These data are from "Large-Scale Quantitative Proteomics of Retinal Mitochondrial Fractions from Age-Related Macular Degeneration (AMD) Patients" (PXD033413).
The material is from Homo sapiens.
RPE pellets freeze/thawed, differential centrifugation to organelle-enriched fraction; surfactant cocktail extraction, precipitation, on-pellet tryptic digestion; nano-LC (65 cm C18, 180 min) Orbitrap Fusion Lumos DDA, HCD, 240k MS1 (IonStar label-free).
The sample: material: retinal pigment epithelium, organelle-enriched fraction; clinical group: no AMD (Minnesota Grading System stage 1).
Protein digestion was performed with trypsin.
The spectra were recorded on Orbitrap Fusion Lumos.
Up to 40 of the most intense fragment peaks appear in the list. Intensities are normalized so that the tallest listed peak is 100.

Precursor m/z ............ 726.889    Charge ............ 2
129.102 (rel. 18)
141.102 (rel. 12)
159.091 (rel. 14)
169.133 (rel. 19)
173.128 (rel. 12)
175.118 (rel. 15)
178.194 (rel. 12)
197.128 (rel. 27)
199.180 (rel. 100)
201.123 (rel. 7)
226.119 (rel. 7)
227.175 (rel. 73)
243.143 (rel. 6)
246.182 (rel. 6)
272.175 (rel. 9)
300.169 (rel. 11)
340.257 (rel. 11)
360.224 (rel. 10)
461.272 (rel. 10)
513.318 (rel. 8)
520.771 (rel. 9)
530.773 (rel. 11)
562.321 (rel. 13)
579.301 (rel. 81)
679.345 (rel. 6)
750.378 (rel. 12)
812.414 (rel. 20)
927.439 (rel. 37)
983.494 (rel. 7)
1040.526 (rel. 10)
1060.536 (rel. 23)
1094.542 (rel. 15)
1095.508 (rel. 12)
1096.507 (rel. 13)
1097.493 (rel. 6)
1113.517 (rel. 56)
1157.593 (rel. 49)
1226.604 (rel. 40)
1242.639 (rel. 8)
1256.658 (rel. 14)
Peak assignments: 246.182: y2 | 360.224: y3 | 461.272: y4 | 562.321: y5 | 812.414: y7 | 927.439: y8 | 1113.517: y9 | 1226.604: y10 | 227.175: b2 | 340.257: b3 | 1095.508: y9-H2O | 1096.507: y9-NH3 | 199.180: a2 | 243.143: internal-NK | 272.175: internal-IW-CO | 300.169: internal-IW | 159.091: imm W
Candidates:
- LIIWDSYTTNKV: near certain
PTMs: none
Calculated monoisotopic mass: 1451.7660 Da
Matched intensity: 53%
Measured neutral mass: 1451.763 Da
Order not shown by the fragments: S6-Y7, K11-V12